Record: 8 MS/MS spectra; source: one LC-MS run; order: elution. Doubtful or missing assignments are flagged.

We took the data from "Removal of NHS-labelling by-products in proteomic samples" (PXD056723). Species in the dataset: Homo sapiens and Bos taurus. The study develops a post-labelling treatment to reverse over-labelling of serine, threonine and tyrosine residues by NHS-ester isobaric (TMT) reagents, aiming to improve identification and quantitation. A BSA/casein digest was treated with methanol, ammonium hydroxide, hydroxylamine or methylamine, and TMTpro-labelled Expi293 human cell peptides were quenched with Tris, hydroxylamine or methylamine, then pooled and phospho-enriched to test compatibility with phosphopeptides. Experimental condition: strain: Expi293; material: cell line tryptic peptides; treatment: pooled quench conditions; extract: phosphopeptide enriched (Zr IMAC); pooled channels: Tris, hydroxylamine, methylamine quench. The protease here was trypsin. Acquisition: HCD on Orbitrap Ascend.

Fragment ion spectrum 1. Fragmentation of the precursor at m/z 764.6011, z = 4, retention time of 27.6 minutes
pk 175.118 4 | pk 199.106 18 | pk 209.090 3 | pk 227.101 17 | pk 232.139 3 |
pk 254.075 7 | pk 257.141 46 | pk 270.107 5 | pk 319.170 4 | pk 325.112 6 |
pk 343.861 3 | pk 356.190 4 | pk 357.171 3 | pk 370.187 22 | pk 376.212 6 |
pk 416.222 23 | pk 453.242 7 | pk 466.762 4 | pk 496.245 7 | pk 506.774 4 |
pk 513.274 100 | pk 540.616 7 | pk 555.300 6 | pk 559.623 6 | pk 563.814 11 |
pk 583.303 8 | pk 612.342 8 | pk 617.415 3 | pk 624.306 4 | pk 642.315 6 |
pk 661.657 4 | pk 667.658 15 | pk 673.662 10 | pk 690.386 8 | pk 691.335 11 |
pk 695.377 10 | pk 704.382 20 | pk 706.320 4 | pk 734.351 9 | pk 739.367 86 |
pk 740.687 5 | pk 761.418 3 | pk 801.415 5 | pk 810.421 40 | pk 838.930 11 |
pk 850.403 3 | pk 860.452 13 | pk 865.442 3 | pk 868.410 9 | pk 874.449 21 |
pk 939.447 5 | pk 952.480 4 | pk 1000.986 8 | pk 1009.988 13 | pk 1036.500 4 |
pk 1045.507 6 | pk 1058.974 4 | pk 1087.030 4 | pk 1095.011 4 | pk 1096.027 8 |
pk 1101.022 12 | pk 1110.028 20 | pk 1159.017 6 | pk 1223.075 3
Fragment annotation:
513.274 y5
739.367 y7
257.141 y5++
810.421 b12++
416.222 y4
370.187 y7++
874.449 b14++
1110.028 b19-H3PO4++
704.382 b10++
199.106 int EP-CO
227.101 int EP
1009.988 b17-H3PO4++
838.930 b13++
563.814 b7++
695.377 b10-H2O++
868.410 y8
583.303 b14+++
612.342 b8++
540.616 b12+++
496.245 y5-NH3
555.300 b7-NH3++
559.623 b13+++
1045.507 b18-H3PO4++
376.212 b7+++
642.315 y6
1159.017 b19++
801.415 b12-H2O++
939.447 y9
270.107 int PDG
952.480 b16-H3PO4++
319.170 y3
706.320 b17+++
175.118 y1
624.306 y6-H2O
506.774 b6-NH3++
1058.974 b17++
466.762 b5++
1223.075 b21-H3PO4++
617.415 b2
343.861 b6+++
850.403 y8-H2O
232.139 y2
865.442 b14-H2O++
209.090 int EP-H2O
Call: (+304.21)-RREEGPPPPSPDGAS(+79.97)SDAEPEPPSGR
Certainty: tentative, 50%
Next best: (+304.21)-RREEGPPPPSPDGASS(+79.97)DAEPEPPSGR (tentative, 45%)
The peaks do not settle the modification site.
Protein's organism: Homo sapiens | Observed mass: 3054.375 Da

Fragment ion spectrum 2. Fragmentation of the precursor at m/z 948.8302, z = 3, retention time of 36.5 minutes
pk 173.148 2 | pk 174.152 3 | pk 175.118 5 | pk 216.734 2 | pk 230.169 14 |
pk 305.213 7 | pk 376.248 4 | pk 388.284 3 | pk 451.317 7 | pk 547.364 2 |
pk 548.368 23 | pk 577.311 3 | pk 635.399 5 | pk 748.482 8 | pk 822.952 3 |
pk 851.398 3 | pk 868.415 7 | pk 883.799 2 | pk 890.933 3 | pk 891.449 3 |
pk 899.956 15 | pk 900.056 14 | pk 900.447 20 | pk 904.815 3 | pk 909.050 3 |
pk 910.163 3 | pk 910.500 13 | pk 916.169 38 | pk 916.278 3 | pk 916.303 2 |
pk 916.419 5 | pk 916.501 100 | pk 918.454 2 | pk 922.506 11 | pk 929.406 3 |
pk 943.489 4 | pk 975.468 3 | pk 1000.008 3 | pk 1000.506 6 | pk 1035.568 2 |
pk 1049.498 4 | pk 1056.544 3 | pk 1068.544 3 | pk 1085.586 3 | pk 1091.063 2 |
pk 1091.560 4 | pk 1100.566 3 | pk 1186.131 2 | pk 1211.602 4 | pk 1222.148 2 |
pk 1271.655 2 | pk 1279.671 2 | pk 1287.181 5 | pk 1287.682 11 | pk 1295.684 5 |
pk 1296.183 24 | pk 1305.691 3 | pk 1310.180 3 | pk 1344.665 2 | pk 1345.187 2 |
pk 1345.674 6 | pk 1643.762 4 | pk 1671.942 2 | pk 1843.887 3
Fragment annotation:
916.169 parent-H3PO4+++
548.368 y2
900.447 b6-H2O
748.482 y4
451.317 y1
305.213 whole tag
1000.506 b14-H3PO4++ 13C
635.399 y3
376.248 b1
1211.602 b9
1000.008 b14-H3PO4++
975.468 b7
1056.544 b15-H3PO4++
918.454 b6
1186.131 y17-H3PO4++
Call: (+304.21)-ANGQENGHVK(+304.21)S(+79.97)NGDLSPK(+304.21)
Certainty: good, 90%
Next best: none found
Cleavages seen: 8 of 17 | Protein's organism: Homo sapiens | Observed mass: 2843.469 Da | Residues whose order the peaks leave open: N2-N6, H8-V9, K10-D14

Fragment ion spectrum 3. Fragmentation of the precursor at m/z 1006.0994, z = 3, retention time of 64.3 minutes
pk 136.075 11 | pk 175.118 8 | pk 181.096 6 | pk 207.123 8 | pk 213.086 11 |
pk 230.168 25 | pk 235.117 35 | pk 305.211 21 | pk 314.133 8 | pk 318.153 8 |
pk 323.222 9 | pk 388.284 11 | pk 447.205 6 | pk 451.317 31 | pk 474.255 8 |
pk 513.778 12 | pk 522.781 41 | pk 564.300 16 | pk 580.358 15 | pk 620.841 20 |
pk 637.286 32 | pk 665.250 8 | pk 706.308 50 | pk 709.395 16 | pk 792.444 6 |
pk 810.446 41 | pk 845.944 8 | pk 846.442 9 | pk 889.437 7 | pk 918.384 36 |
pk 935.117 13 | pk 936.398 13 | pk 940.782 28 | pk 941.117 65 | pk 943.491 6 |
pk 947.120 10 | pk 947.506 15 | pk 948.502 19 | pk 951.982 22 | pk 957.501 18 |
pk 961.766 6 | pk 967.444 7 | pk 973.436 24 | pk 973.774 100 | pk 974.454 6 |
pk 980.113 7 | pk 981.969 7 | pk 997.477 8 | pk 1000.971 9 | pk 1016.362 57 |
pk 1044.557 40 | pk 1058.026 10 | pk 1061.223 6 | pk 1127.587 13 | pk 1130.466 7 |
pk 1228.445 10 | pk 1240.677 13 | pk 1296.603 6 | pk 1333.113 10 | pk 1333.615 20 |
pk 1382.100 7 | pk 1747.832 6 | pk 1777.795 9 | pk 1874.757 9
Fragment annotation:
1016.362 b6
706.308 b4-H3PO4
810.446 y4
522.781 y6++
1044.557 y6
918.384 b6-H3PO4
235.117 int PH
637.286 b3
451.317 y1
973.436 parent-H3PO4+++
951.982 y14-H3PO4++
305.211 whole tag
620.841 y8-H3PO4++
709.395 y3
564.300 y7-H3PO4++
580.358 y2
947.506 y5
1127.587 y7-H3PO4
1240.677 y8-H3PO4
513.778 y6-H2O++
213.086 int PD
136.075 imm Y
1058.026 y16-H3PO4++
1228.445 b8
846.442 y12-H3PO4++ 13C
1874.757 b14-H3PO4
1000.971 y14++
314.133 int PDT
207.123 int PH-CO
845.944 y12-H3PO4++
474.255 y5++
1130.466 b8-H3PO4
Call: (+304.21)-GC(+57.02)DS(+79.97)PDPDTSYVLT(+79.97)PHTEEK(+304.21)
Certainty: firm, 99%
Next best: none found
Cleavages seen: 9 of 19 | Observed mass: 3015.276 Da | Residues whose order the peaks leave open: G1-D3, S4-D6, P7-D8, T9-T14

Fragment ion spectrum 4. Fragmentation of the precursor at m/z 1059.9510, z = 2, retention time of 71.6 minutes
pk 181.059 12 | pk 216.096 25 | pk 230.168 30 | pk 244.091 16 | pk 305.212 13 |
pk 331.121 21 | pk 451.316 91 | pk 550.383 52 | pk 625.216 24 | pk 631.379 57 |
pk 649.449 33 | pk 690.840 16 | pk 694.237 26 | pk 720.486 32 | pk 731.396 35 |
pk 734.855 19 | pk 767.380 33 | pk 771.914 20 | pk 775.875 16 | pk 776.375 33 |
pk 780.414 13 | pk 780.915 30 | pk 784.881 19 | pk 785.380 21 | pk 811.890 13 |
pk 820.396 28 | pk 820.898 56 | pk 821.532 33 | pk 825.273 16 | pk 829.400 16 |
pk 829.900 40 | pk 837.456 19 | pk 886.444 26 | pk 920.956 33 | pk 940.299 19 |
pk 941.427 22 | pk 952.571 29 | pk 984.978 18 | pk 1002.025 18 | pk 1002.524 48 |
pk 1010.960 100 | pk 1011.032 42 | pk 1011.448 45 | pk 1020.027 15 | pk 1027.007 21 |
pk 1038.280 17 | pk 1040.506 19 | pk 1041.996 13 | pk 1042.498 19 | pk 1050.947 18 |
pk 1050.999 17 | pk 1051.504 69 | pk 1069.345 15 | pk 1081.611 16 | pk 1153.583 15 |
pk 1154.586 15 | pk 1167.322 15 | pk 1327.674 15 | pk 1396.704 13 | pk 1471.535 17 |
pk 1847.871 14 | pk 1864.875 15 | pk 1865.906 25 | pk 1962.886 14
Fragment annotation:
1010.960 parent-H3PO4++
451.316 y1
550.383 y2
821.532 y5
649.449 y3
767.380 y11-H3PO4++
720.486 y4
952.571 y6
694.237 b6-H3PO4
625.216 b5
940.299 b8-H3PO4
1050.947 parent-H2O++
1471.535 b13-H3PO4
1038.280 b8
825.273 b7-H3PO4
1081.611 y7
1327.674 y9
1069.345 b9-H3PO4
1167.322 b9
1396.704 y10-H3PO4
305.212 whole tag
Call: (+42.01)-SDQDHS(+79.97)MDEMTAVVK(+304.21)
Certainty: firm, 99%
Next best: none found
Cleavages seen: 9 of 14 | Observed mass: 2117.887 Da | Residues whose order the peaks leave open: S1-H5, M7-D8

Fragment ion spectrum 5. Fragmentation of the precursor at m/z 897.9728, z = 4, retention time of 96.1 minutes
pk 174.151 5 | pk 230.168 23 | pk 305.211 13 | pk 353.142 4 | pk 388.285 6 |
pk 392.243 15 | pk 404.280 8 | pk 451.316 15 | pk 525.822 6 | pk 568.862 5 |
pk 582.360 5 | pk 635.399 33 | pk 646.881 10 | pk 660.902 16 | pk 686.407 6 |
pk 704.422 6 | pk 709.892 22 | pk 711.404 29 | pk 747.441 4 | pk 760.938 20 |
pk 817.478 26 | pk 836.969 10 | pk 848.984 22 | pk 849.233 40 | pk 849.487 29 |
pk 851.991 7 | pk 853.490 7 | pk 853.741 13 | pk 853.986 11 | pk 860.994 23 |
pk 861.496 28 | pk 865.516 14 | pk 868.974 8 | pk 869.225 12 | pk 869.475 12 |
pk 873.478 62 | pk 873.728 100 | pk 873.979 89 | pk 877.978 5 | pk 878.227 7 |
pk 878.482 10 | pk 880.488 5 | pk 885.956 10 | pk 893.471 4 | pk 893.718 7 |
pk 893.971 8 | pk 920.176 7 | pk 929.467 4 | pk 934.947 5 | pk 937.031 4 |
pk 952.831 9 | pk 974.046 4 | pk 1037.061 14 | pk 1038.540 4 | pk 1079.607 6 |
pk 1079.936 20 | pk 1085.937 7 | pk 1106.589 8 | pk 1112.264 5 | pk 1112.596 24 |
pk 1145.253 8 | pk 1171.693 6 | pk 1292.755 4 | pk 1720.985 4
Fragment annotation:
873.728 parent-H3PO4++++ 13C
873.979 parent-H3PO4++++ 13C2
873.478 parent-H3PO4++++
635.399 y3
711.404 b7++
861.496 b10++ 13C
817.478 b9++
860.994 b10++
709.892 y7++
760.938 b8++
660.902 y7-H3PO4++
392.243 b1
451.316 y1
1037.061 b14-H3PO4++
305.211 whole tag
646.881 b6++
885.956 y11-H3PO4++
893.971 parent-NH3++++ 13C
851.991 b10-H2O++
893.718 parent-NH3++++
525.822 b4++
704.422 y4-H3PO4
582.360 b5++
568.862 y5-H3PO4++
934.947 y11++
893.471 parent-H2O++++
974.046 b12++
1292.755 b6
1720.985 b10
929.467 y12-H3PO4++
Call: (+304.21)-SPEK(+304.21)IEEVLSPEGS(+79.97)PSK(+304.21)S(+79.97)PSK(+304.21)
Certainty: firm, 98%
Next best: none found
Cleavages seen: 12 of 20 | Observed mass: 3587.862 Da | Residues whose order the peaks leave open: P2-K4, P11-E12, G13-S14, P15-S18, P19-S20

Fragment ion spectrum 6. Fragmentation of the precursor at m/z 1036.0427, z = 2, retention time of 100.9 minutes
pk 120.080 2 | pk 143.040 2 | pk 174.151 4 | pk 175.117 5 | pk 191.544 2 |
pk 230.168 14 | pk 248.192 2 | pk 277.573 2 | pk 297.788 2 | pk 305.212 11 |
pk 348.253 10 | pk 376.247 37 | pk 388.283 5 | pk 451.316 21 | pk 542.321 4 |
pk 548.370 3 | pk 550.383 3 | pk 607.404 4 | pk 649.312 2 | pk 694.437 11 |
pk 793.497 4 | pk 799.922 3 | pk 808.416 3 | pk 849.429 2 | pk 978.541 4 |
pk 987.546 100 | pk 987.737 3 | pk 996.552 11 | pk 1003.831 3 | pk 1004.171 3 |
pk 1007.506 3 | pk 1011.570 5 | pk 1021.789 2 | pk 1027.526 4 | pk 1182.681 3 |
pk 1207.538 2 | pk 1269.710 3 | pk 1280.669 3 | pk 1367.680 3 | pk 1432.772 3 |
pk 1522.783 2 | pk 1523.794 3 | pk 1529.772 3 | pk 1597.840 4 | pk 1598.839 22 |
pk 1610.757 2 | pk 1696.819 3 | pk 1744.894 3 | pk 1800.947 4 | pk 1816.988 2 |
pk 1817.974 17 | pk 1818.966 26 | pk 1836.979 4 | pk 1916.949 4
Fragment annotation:
376.247 b1
451.316 y1
694.437 y4
305.212 whole tag
348.253 a1
1011.570 y7
542.321 b3-H3PO4
607.404 y3
1027.526 parent-NH3++
793.497 y5
1597.840 y13-H3PO4
550.383 y2
1523.794 b13-H3PO4 13C
1522.783 b13-H3PO4
849.429 b6-H3PO4
Call: (+304.21)-APS(+79.97)YSGLSMVSGVK(+304.21)
Certainty: fair, 75%
Next best: (+304.21)-APSYS(+79.97)GLSMVSGVK(+304.21) (speculative, 25%)
The peaks do not settle the modification site.
Protein's organism: Homo sapiens | Observed mass: 2070.071 Da

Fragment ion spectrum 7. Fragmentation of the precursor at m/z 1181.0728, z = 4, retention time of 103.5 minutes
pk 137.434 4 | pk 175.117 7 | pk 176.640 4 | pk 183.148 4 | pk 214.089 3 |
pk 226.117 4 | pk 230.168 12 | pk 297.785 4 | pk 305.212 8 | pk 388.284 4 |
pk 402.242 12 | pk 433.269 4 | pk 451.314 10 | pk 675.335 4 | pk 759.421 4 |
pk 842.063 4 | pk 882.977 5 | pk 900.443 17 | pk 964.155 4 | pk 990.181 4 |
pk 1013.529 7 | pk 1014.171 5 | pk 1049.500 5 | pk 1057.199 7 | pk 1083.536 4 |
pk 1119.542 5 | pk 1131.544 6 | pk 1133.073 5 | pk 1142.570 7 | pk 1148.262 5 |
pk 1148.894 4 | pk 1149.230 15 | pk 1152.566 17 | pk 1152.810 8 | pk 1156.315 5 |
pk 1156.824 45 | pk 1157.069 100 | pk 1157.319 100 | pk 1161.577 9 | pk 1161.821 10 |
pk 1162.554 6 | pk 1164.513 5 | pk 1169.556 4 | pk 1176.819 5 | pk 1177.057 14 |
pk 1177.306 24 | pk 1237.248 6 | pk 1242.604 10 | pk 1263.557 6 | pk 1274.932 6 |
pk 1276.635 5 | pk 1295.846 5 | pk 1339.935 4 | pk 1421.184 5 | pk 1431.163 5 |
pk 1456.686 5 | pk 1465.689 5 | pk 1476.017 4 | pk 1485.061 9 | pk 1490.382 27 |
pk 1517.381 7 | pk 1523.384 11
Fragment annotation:
900.443 y8
402.242 y3
305.212 whole tag
1142.570 y10
175.117 y1
1013.529 y9
1162.554 b7
1456.686 y13
882.977 b10++
675.335 y6
1083.536 y19-H2O++
Call: (+304.21)-NLEEEENLGK(+304.21)GEY(+79.97)QESLRSLEEEGQELPQSADVQR
Certainty: tentative, 45%
Next best: (+304.21)-NLEEEENLGK(+304.21)GEYQESLRS(+79.97)LEEEGQELPQSADVQR (speculative, 30%); (+304.21)-NLEEEENLGK(+304.21)GEYQES(+79.97)LRSLEEEGQELPQSADVQR (speculative, 15%)
The peaks do not settle the modification site.
Protein's organism: Homo sapiens | Observed mass: 4720.262 Da

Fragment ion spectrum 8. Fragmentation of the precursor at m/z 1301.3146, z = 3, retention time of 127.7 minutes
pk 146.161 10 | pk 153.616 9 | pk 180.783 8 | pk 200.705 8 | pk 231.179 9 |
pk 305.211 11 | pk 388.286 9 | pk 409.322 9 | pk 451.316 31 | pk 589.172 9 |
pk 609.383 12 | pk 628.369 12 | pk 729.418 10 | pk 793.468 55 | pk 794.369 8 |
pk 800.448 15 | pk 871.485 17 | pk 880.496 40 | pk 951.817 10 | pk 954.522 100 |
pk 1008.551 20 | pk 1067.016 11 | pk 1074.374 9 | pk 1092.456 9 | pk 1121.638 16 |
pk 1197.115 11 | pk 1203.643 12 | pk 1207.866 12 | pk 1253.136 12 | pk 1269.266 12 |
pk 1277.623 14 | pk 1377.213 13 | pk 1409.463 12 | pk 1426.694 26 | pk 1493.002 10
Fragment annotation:
954.522 b7-H3PO4
793.468 y5
880.496 y6
451.316 y1
1008.551 y7
871.485 b6
1121.638 y8
800.448 b5
609.383 y3
628.369 b3
305.211 whole tag
729.418 b4
Call: (+304.21)-HSVTAAT(+79.97)PPPS(+79.97)PTSGESGDLLSNLLQSPSSAK(+304.21)
Certainty: speculative, 25%
Next best: (+304.21)-HSVTAATPPPS(+79.97)PTSGESGDLLS(+79.97)NLLQSPSSAK(+304.21) (speculative, 10%); (+304.21)-HSVTAAT(+79.97)PPPSPTSGESGDLLS(+79.97)NLLQSPSSAK(+304.21) (speculative, 10%); (+304.21)-HSVTAATPPPS(+79.97)PTSGES(+79.97)GDLLSNLLQSPSSAK(+304.21) (speculative, 10%); none of these (tentative, 45%)
The peaks do not settle the modification site.
Observed mass: 3900.922 Da